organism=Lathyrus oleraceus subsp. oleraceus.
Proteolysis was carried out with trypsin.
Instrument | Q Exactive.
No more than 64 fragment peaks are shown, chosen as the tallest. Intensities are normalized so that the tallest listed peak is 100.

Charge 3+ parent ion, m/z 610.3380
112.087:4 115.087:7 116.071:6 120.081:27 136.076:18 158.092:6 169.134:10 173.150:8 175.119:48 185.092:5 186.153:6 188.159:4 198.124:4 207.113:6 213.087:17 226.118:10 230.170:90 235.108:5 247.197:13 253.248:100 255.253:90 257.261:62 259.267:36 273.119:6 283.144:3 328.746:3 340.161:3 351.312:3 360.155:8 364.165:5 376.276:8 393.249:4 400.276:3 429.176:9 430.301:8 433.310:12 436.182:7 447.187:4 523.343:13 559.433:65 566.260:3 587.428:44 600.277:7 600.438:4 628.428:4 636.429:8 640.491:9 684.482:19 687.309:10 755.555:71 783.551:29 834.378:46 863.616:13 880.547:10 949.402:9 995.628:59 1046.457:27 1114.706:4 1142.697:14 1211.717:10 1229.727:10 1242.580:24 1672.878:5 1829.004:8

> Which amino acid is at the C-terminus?
R, arginine.

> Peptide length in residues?
It contains 11 residues.

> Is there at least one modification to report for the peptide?
Yes, the peptide has a TMT 6/10/11-plex tag on the N-terminus and a TMT 6/10/11-plex tag on K1.

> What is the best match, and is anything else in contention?
1. [+229.1629]-K[+229.1629]PVPDFSFYDR (99%)

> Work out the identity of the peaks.
230.170,cleaved tag
755.555,a3
559.433,a1
995.628,b5
175.119,y1
834.378,y6
587.428,b1
783.551,b3
1046.457,y8
120.081,imm. F
1242.580,y10
684.482,b2
136.076,imm. Y
213.087,internal PD
1142.697,b6
1229.727,b7
1211.717,b7-H2O
687.309,y5
949.402,y7
360.155,internal PDF
1829.004,parent
436.182,y3-NH3
600.277,y4
158.092,y1-NH3
273.119,y2-NH3
207.113,internal FS-CO
235.108,internal FS
185.092,internal PD-CO
447.187,internal PDFS
112.087,imm. R-NH3
1114.706,a6

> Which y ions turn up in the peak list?
y1, y4, y5, y6, y7, y8 and y10.